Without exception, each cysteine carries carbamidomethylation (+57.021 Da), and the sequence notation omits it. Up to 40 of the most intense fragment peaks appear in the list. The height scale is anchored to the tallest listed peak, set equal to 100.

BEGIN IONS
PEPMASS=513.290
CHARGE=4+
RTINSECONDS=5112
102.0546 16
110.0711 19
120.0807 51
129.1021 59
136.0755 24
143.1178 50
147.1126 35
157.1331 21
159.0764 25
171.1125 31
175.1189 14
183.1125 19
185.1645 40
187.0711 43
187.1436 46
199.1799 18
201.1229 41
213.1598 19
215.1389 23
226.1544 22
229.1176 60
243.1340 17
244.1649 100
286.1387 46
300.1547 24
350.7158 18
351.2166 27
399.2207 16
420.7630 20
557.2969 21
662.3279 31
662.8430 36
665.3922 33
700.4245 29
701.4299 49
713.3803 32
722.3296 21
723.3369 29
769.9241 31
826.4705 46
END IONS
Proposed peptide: IDAVLLTHAHIDHSGLLPK
Certainty: 90%
PTMs: none | Formula: C93H152N26O26 | Theoretical neutral mass: 2049.1371 Da | Cleavages seen: 7 of 18 | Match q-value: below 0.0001 | Protein: Beta-lactamase family protein (RL1885, Q1MI31) | Location: 57-75 | Measured neutral mass: 2049.131 Da | Order taken from the database: I1-D2, T7-L17
Labelled peaks:
147.11 → y1
244.16 → y2
713.38 → y13^2
769.92 → y14^2
826.47 → y15^2
229.12 → b2
300.15 → b3
399.22 → b4
129.10 → y1-H2O
226.15 → y2-H2O
201.12 → a2
286.14 → int(DAV)
110.07 → imm. H

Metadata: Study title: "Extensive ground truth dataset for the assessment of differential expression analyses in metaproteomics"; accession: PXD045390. Peptides were produced with trypsin as the protease. The spectra come from Orbitrap Exploris 480, and fragmentation was by HCD.